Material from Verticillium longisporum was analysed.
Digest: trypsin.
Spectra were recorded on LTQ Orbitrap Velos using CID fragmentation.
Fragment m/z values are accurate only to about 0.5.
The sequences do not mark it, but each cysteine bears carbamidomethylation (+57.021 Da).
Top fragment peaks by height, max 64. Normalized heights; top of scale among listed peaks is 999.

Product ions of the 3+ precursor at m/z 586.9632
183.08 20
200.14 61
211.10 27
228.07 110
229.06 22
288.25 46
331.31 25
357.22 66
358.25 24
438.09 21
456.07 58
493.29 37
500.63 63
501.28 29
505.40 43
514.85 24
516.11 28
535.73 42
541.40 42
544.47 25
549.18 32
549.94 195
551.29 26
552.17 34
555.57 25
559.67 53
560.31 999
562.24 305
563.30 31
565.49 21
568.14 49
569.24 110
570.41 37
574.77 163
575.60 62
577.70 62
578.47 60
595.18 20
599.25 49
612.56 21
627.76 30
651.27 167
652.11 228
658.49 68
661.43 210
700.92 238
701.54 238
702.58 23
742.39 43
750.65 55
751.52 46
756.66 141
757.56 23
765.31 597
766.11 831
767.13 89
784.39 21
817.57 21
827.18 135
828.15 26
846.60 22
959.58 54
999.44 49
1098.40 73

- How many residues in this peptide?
  Residue count: 16.

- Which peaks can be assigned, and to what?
  y4 (505.40) | y5 +G (562.24) | y6 +V (661.43) | b7 (784.39) | b9 +TN (999.44) | b10²⁺ +V (549.94) | y5 13C (563.30)

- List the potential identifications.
  AWIENGITNVVGDNTR - 0.99

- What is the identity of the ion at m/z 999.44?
  The signal at m/z 999.44 is annotated b9: the first 9 residues (AWIENGITN), charge 1+.

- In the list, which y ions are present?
  y4, y5 and y6.

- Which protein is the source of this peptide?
  Extracellular serine-rich protein (BN1708_008869, A0A0G4N8T0), residues 642 to 657; number of other genes with the same peptide: 1.

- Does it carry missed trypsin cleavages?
  None present.